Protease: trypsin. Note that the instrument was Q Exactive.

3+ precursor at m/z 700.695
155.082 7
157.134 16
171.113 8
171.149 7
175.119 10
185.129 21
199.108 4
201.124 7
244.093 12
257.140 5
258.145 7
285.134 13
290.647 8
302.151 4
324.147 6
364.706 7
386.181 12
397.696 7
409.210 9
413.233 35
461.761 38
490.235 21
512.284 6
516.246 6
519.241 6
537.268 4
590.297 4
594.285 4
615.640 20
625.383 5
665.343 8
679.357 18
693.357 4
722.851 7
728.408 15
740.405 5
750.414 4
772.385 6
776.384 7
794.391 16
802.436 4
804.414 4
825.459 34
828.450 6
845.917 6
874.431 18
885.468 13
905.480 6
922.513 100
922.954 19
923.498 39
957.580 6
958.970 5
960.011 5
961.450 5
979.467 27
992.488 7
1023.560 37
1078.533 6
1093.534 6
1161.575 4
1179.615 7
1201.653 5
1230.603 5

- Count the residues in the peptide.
  Residues: 19.

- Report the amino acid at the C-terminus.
  R = arginine.

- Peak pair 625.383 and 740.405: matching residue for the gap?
  Measured gap 115.022 versus residue mass 115.027: a match to aspartate (D).

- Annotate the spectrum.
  {"157.134": "a2", "175.119": "y1", "185.129": "b2", "615.640": "y16+++", "625.383": "y5", "665.343": "y11++", "722.851": "y12++", "740.405": "y6", "772.385": "y13++", "845.917": "y14++", "874.431": "y15++", "922.954": "y16++", "992.488": "y8", "1093.534": "y9", "1230.603": "y10"}

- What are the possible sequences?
  ALAPGFVDVHTHDDTHVIR
Est. probability: 0.99